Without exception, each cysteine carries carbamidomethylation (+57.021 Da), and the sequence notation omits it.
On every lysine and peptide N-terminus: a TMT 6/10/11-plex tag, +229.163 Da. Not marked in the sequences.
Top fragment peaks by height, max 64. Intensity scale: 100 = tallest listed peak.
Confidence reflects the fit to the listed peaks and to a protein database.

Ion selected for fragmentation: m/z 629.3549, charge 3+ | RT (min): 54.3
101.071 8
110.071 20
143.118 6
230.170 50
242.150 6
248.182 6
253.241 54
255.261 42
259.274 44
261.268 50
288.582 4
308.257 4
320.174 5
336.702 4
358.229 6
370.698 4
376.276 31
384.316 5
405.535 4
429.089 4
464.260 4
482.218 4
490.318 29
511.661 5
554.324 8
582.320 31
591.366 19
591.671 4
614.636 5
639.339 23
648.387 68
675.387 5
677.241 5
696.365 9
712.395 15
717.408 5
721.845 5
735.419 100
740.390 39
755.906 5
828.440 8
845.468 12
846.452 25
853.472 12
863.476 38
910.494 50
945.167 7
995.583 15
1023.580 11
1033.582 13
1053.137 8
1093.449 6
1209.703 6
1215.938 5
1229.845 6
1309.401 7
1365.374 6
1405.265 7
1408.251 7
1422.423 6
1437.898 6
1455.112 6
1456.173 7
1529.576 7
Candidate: QSHGTIGLQSGTNK - 0.99
PTMs: only the fixed ones | Molecular formula: C74[13C]8H138N22[15N]2O26 | Mass error: +0.3 ppm | Explained intensity: 63% | Backbone bonds with an ion: 12 of 13 | Neutral mass: 1885.043 Da | Stretches of unproven order: S2-H3
Labelled peaks: 735.419 [y5]; 648.387 [y4]; 910.494 [b7]; 230.170 [intact tag]; 740.390 [b5]; 863.476 [y6]; 376.276 [y1]; 582.320 [b3]; 490.318 [y2]; 846.452 [y6-NH3]; 639.339 [b4]; 110.071 [Imm-H]; 591.366 [y3]; 712.395 [y12-H2O++]; 995.583 [a8]; 1033.582 [y8]; 845.468 [y6-H2O]; 853.472 [b6]; 1023.580 [b8]; 554.324 [a3]; 101.071 [Imm-Q]; 358.229 [b1]; 242.150 [int LQ]; 717.408 [y5-H2O]; 320.174 [b4++]; 370.698 [b5++]

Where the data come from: Taxonomy: Mytilus galloprovincialis. Experimental condition: run type: fraction series; material: gills; mixed conditions: control, solvent control (acetone) and TDCPP 10 µg/L at 7 and 28 days; extract: high pH reversed-phase peptide fraction; fraction: fraction 7. The peptides come from proteins digested with trypsin. The instrument used was LTQ Orbitrap Elite.